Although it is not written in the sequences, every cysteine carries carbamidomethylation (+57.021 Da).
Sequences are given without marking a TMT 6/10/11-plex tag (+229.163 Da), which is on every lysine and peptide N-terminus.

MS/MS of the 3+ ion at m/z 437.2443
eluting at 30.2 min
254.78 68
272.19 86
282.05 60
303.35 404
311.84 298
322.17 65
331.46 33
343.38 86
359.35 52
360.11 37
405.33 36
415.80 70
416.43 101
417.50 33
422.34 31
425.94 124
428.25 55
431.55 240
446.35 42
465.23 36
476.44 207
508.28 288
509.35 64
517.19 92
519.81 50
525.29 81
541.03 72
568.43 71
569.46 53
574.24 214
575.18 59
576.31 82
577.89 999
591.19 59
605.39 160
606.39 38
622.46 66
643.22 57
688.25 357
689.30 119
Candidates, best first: {"ESAGNPPRPR": "confident"}
Elemental formula: C52[13C]4H93N18[15N]O17; Monoisotopic mass: 1308.7101 Da; Precursor neutral mass: 1308.711 Da; Order not fixed by the main ion series: P7-R8
Annotation:
* 272.19 = y2+
* 311.84 = y5++
* 359.35 = b1+
* 431.55 = parent-H2O+++
* 446.35 = b2+
* 476.44 = y9++
* 508.28 = y4-NH3+
* 509.35 = y4-NH3+ iso1
* 517.19 = b3+
* 519.81 = b8++
* 525.29 = y4+
* 568.43 = b9++
* 574.24 = b4+
* 575.18 = b4+ iso1
* 622.46 = y5+
* 688.25 = b5+
* 689.30 = b5+ iso1

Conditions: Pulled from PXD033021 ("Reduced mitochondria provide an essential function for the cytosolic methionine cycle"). Material from Paratrimastix pyriformis was analysed. Sample conditions: material: cells; tmt channels: differential centrifugation subcellular fractions (LOPIT). Enzymatic digestion was performed using trypsin. Mass spectrometer: Orbitrap Fusion. Fragmentation method: CID. Fragment masses are of low resolution, good to about 0.5 m/z.